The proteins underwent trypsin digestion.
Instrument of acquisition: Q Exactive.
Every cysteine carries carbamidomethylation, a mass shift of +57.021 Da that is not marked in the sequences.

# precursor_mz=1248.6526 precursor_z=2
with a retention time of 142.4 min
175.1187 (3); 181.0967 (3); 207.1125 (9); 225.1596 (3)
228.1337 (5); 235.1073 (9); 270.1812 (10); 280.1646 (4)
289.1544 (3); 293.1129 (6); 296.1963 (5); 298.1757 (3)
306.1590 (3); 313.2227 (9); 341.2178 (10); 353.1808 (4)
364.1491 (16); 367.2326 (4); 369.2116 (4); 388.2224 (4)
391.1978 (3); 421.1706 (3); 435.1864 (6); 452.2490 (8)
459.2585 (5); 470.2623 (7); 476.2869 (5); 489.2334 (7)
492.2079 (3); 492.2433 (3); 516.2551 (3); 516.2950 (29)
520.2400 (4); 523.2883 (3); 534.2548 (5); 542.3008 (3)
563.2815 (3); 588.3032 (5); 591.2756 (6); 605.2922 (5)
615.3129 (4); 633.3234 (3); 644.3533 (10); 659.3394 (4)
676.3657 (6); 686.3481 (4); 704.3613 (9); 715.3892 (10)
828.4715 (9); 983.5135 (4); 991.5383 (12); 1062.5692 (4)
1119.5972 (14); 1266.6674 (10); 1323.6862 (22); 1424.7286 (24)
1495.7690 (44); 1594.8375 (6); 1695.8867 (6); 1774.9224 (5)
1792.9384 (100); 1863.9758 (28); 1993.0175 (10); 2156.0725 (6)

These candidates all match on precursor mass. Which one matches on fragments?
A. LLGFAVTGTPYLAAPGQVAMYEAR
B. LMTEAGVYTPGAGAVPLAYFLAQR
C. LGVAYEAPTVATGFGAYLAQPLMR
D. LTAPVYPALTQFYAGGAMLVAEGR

(C)
b and y ions matched: 1 for A, 1 for B, 23 for C and 1 for D.

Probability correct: 99%
Assignments: [(175.1187, "y1"), (207.1125, "internal-AY-CO"), (228.1337, "internal-GVA"), (235.1073, "internal-AY"), (270.1812, "b3"), (280.1646, "internal-PTV-H2O"), (293.1129, "internal-YE"), (298.1757, "internal-PTV"), (306.1590, "y2"), (313.2227, "a4"), (341.2178, "b4"), (364.1491, "internal-AYE"), (369.2116, "internal-APTV"), (391.1978, "internal-GVAY"), (435.1864, "internal-AYEA"), (470.2623, "internal-PTVAT"), (516.2950, "y4"), (615.3129, "b6-H2O"), (633.3234, "b6"), (644.3533, "y5"), (676.3657, "a7"), (686.3481, "b7-H2O"), (704.3613, "b7"), (715.3892, "y6"), (828.4715, "y7"), (983.5135, "b10-H2O"), (991.5383, "y8"), (1062.5692, "y9"), (1119.5972, "y10"), (1266.6674, "y11"), (1323.6862, "y12"), (1424.7286, "y13"), (1495.7690, "y14"), (1594.8375, "y15"), (1695.8867, "y16"), (1774.9224, "y17-H2O"), (1792.9384, "y17"), (1863.9758, "y18"), (1993.0175, "y19"), (2156.0725, "y20")]